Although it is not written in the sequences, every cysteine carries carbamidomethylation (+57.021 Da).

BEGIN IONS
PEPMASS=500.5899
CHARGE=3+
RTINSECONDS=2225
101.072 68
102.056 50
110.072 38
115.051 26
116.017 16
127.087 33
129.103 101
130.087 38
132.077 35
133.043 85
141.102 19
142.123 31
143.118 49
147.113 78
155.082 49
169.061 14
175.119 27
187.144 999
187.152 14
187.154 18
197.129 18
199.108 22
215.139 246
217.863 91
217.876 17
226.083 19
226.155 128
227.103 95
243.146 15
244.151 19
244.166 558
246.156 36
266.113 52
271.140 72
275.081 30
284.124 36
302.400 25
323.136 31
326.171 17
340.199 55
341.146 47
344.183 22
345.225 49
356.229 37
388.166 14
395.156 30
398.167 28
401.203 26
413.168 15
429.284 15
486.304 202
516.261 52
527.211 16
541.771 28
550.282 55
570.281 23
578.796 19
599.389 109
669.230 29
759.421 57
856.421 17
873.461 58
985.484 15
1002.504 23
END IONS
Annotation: 147.113 [y1] | 244.166 [y2] | 486.304 [y3] | 599.389 [y4] | 759.421 [y5] | 873.461 [y6] | 1002.504 [y7] | 550.282 [y8^2+] | 578.796 [y9^2+] | 215.139 [b2] | 344.183 [b3] | 401.203 [b4] | 129.103 [y1-H2O] | 130.087 [y1-NH3] | 226.155 [y2-H2O] | 985.484 [y7-NH3] | 541.771 [y8-NH3^2+] | 570.281 [y9-NH3^2+] | 197.129 [b2-H2O] | 326.171 [b3-H2O] | 187.144 [a2] | 127.087 [int(GP-CO)] | 155.082 [int(GP)] | 199.108 [int(PE-CO)] | 227.103 [int(PE)] | 266.113 [int(EGP-H2O)] | 275.081 [int(NC)] | 284.124 [int(EGP)] | 323.136 [int(PEN-H2O)] | 340.199 [int(K(gg)P)] | 341.146 [int(PEN)] | 356.229 [int(LK(gg))] | 388.166 [int(NCL)] | 398.167 [int(GPEN)] | 413.168 [int(EGPE)] | 516.261 [int(CLK(gg))] | 102.056 [immonium E] | 133.043 [immonium C(cam)]
Interpretation: TLEGPENCLK(gg)PK, almost certain
Modified residues: a diglycine remnant of ubiquitin on K10
Elemental formula: C63H106N18O22S
Calculated mass: 1498.7450 Da
Error: +1.9 ppm
Backbone bonds with an ion: 10 of 11
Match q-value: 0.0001
Source protein: Lipopolysaccharide-responsive and beige-like anchor protein (LRBA, P50851)
Position in protein: 2733-2744
Measured neutral mass: 1498.748 Da
Residues the ladder does not order: T1-L2

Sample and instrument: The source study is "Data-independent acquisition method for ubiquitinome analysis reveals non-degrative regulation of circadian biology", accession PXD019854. The origin of the sample is Homo sapiens. Recorded for this sample: strain: U2OS; material: cells; treatment: MG132 (proteasome inhibitor); dose: 10 µM; time: 4 h; medium: DMEM with 10% fetal bovine serum; extract: diGly (K-ε-GG) antibody enrichment; fraction: pool P1. Proteins were proteolysed with trypsin. Instrument used: Q Exactive. Fragmentation used: HCD.